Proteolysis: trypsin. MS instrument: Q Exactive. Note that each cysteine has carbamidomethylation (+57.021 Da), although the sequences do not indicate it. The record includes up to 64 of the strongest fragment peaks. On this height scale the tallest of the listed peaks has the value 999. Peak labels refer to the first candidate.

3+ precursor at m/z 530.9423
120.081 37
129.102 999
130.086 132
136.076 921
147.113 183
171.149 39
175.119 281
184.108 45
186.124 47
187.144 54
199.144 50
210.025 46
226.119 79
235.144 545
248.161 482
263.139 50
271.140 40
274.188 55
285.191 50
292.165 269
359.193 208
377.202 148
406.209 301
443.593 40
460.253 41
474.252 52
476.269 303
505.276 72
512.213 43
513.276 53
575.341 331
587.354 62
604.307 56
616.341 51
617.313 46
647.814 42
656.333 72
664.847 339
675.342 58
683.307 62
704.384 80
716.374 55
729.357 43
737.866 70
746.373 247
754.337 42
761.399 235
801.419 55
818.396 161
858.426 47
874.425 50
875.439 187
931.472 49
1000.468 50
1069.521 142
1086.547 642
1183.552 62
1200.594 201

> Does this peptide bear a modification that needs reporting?
No, none.

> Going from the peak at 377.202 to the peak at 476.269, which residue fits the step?
The gap is 99.067, which matches valine (V), residue mass 99.068.

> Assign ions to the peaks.
147.11 is y1 +K; 248.16 is y2 +T; 377.20 is y3 +E; 476.27 is y4 +V; 575.34 is y5 +V; 704.38 is y6 +E; 761.40 is y7 +G; 875.44 is y8 +N; 1086.55 is y10 +PN; 1200.59 is y11 +N; 664.85 is y12(2+) +K; 746.37 is y13(2+) +Y; 263.14 is b2 +VY; 505.28 is b4 +KN; 716.37 is b6 +PN; 129.10 is y1-H2O; 130.09 is y1-NH3; 359.19 is y3-H2O; 858.43 is y8-NH3; 1069.52 is y10-NH3; 1183.55 is y11-NH3; 656.33 is y12-NH3(2+); 737.87 is y13-NH3(2+); 235.14 is a2; 171.15 is int(VV-CO); 199.14 is int(VV); 292.17 is int(YK); 406.21 is int(YKN); 136.08 is imm Y

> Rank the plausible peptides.
  VYKNPNNGEVVETK (almost certain)

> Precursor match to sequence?
The expected m/z is 530.9423, making the error +0.1 ppm.

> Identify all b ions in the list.
b2, b4 and b6.

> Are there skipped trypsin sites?
Cleavage was missed after K3, for a total of 1.